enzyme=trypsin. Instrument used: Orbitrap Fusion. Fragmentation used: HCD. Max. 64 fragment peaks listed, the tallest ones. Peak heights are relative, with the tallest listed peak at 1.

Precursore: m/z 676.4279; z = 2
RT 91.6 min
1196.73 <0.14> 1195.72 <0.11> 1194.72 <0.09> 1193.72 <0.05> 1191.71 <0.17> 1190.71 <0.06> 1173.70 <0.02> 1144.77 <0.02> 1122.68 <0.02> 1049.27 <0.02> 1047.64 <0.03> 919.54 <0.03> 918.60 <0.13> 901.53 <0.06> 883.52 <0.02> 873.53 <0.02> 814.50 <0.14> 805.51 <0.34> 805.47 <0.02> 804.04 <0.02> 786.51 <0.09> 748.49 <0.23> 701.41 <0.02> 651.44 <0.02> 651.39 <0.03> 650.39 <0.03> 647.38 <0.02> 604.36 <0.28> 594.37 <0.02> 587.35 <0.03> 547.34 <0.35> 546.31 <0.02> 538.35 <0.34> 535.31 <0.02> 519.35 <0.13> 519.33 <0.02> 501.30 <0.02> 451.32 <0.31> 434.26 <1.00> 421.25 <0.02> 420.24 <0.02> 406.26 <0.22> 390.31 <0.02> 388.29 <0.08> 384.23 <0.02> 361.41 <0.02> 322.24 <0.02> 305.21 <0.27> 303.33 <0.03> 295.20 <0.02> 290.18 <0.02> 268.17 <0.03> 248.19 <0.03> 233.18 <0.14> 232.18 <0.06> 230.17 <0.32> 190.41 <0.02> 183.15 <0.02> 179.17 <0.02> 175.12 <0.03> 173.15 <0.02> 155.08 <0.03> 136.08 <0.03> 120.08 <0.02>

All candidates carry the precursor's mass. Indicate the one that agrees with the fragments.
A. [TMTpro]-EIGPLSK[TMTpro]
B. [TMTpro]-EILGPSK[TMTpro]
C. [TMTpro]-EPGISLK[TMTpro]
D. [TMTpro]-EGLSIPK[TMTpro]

[TMTpro]-EIGPLSK[TMTpro], listed as A.

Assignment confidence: 98%
Matched peaks:
m/z 451.32: y1
m/z 538.35: y2
m/z 651.44: y3
m/z 748.49: y4
m/z 805.51: y5
m/z 918.60: y6
m/z 434.26: b1
m/z 547.34: b2
m/z 604.36: b3
m/z 701.41: b4
m/z 814.50: b5
m/z 901.53: b6
m/z 883.52: b6-H2O
m/z 406.26: a1
m/z 519.35: a2
m/z 786.51: a5
m/z 873.53: a6
m/z 155.08: int GP
m/z 268.17: int IGP
m/z 305.21: whole tag